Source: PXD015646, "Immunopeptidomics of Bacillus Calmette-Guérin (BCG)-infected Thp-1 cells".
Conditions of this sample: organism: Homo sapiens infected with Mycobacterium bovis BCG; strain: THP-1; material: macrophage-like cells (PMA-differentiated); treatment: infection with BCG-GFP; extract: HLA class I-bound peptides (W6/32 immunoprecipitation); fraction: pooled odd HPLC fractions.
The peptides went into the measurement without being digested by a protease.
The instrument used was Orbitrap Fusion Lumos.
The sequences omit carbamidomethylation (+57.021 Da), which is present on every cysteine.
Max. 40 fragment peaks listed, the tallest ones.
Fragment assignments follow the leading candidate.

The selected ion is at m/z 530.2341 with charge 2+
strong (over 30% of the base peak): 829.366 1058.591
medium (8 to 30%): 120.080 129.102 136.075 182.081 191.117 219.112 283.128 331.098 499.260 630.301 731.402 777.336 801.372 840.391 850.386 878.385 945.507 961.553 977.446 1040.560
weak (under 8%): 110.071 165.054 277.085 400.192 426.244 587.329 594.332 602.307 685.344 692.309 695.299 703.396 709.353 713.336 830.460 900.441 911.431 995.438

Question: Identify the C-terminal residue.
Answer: Tyrosine, symbol Y.

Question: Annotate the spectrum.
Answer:
- y1, 182.081
- y2, 283.128
- b3, 400.192
- b4, 499.260
- b5, 630.301
- b6, 777.336
- b7, 878.385
- b6-CH4SO, 713.336
- a5, 602.307
- a7, 850.386
- imm(Y), 136.075

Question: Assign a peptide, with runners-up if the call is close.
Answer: DQRVMM[+15.9949]TY
Certainty: confident, 98%

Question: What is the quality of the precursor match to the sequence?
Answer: The mass error is +1.1 ppm, as the calculated m/z is 530.2335.